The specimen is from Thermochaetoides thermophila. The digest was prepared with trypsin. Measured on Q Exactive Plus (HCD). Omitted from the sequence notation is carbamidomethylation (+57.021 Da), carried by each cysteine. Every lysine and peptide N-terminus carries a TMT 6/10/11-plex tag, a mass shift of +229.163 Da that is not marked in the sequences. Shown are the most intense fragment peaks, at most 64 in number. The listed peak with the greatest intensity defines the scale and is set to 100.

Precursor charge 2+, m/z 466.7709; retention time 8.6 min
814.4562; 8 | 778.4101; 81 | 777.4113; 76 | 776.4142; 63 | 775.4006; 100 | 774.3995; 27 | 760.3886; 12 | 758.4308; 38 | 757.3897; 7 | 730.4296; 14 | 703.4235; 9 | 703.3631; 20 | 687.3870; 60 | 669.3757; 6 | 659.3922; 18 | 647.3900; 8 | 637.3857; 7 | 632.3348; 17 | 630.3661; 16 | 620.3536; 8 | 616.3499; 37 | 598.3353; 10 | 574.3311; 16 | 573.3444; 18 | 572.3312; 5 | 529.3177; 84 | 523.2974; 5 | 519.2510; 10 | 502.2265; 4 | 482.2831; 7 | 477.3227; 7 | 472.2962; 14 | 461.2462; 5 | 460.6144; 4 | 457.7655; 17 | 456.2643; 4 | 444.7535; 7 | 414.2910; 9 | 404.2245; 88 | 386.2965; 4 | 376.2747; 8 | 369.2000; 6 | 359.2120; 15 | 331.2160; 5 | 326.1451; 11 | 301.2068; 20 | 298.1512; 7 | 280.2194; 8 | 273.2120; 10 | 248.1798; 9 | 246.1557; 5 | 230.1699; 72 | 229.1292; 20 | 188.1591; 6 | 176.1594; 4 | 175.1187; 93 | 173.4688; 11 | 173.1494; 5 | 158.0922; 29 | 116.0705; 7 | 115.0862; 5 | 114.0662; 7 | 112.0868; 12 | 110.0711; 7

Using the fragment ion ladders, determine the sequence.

The precursor ion at m/z 466.7709 carries charge 2+, so its neutral mass is 931.527 Da.

y ladder (C-terminus first), start = water + proton (19.018):
y1 175.1187: +156.1009 = R
y2 246.1557: +71.0370 = A
y4 404.2245: +158.0688 = tentatively A + S, or G + T, order unknown
y5 519.2510: +115.0265 = D
y6 632.3348: +113.0838 = L/I
How far from the last y ion to MH+? 300.20 = A with the terminal +229.16

Take a proton (1.007) as the start and read the b series from the N-terminus:
b1 301.2068: +300.1995 = A with the terminal +229.16
b2 414.2910: +113.0842 = L/I
b3 529.3177: +115.0267 = D
b4 616.3499: +87.0322 = S
b5 687.3870: +71.0371 = A
b6 758.4308: +71.0438 = A
From the final b ion to the full peptide (MH+, water subtracted): 156.09 = R

With a calculated mass of 931.529 Da, AIDSAAR is the matched peptide. Note that the steps do not separate L from I.

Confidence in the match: 0.99
Peaks accounted for: {"112.0868": "Imm-R-17", "158.0922": "y1-17", "175.1187": "y1", "229.1292": "y2-17", "230.1699": "whole tag", "246.1557": "y2", "273.2120": "a1", "301.2068": "b1", "386.2965": "a2", "404.2245": "y4", "414.2910": "b2", "457.7655": "p-18^2", "502.2265": "y5-17", "519.2510": "y5", "529.3177": "b3", "598.3353": "b4-18", "616.3499": "b4", "632.3348": "y6", "659.3922": "a5", "669.3757": "b5-18", "687.3870": "b5", "730.4296": "a6", "758.4308": "b6"}